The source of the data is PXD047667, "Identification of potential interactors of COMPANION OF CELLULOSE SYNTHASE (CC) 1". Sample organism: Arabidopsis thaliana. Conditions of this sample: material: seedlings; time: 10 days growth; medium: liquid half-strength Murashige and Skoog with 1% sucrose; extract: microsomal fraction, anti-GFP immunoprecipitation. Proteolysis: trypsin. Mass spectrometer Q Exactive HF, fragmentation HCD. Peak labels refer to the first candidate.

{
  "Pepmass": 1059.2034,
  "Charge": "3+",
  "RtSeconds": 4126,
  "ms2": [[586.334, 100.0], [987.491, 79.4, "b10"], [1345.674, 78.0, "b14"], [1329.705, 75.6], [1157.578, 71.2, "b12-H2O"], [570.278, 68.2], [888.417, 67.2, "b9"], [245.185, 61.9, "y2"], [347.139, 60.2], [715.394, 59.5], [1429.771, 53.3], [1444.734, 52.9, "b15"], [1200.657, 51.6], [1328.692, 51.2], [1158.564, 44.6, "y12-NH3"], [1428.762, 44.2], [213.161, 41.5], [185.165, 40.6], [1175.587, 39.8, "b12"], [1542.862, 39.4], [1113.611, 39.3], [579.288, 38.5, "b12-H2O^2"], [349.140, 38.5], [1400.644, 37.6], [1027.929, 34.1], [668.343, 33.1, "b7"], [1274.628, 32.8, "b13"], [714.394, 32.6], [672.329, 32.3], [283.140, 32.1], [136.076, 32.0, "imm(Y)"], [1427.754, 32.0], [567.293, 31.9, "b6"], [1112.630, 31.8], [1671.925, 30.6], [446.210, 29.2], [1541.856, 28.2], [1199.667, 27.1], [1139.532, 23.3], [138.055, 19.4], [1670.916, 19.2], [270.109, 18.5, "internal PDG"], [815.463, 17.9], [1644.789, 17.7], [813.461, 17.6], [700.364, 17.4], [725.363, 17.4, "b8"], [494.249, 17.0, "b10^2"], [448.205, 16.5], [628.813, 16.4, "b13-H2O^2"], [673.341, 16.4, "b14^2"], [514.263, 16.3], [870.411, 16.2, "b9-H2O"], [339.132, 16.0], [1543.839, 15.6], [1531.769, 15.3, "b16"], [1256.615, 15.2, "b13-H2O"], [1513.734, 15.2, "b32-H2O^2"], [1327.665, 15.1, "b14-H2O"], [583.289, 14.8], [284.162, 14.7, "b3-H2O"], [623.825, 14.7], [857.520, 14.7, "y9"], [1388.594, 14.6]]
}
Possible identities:
#1 STLAGHTGYVSTVAVSPDGSLC[Carbamidomethyl]ASGGKDGVVLL | 90%
Modified residues: carbamidomethylation on C22
Chemical formula: C136H223N37O48S
Explained intensity: 39%
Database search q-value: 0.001
From protein: Small ribosomal subunit protein RACK1z (RACK1A, O24456)
Position in protein: 188-220
Measured neutral mass: 3174.588 Da
Stretches of unproven order: S1-H6, S11-T12, P17-S24, G25-V31